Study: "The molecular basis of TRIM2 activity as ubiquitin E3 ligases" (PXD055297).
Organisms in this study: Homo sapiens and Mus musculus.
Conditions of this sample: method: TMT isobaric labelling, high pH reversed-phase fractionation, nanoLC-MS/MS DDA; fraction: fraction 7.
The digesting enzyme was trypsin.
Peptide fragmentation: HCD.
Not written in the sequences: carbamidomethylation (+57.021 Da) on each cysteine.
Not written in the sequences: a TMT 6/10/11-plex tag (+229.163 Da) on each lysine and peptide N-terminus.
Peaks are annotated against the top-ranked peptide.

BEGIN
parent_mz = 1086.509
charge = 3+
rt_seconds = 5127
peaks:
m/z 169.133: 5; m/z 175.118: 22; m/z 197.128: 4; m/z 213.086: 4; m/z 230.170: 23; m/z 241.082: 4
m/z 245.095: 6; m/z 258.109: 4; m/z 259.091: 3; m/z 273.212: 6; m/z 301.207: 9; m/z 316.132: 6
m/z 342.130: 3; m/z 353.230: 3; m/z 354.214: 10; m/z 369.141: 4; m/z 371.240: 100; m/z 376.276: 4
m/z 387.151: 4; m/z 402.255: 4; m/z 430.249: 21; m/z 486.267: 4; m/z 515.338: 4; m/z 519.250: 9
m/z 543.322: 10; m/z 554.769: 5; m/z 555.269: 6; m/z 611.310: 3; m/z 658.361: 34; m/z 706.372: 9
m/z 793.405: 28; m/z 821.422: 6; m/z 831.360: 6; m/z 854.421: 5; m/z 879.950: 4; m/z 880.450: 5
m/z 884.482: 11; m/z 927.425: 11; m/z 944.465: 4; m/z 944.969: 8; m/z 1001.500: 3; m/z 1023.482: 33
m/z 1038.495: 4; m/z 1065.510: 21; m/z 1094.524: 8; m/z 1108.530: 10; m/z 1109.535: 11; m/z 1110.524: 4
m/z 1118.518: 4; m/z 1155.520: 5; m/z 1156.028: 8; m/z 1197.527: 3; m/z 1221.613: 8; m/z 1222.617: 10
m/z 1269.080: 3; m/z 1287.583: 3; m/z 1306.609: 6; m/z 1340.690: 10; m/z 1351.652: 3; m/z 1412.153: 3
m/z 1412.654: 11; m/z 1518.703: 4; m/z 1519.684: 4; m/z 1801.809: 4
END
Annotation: 169.133 = PV-CO internal; 175.118 = y1; 197.128 = PV internal; 213.086 = PD internal; 230.170 = whole tag; 273.212 = a1; 301.207 = b1; 342.130 = PDE internal; 353.230 = y3-H2O; 354.214 = y3-NH3; 371.240 = y3; 402.255 = a2; 430.249 = b2; 486.267 = y4; 515.338 = a3; 658.361 = b4; 821.422 = b5; 884.482 = y8-CH4SO; 927.425 = b14 2+; 1023.482 = b7; 1094.524 = b8; 1155.520 = b18 2+; 1156.028 = b18 2+ isotope; 1197.527 = b19-NH3 2+; 1306.609 = b10; 1340.690 = y12-CH4SO
Leading candidate: AEIDYSDAPDEFRDPLMDTLM[Oxidation]TDPVR
ID confidence: 80%
Other candidates: AEIDYSDAPDEFRDPLM[Oxidation]DTLMTDPVR (prob. 15%)
Too few site-determining ions to place the modification firmly.
Neutral mass: 3256.505 Da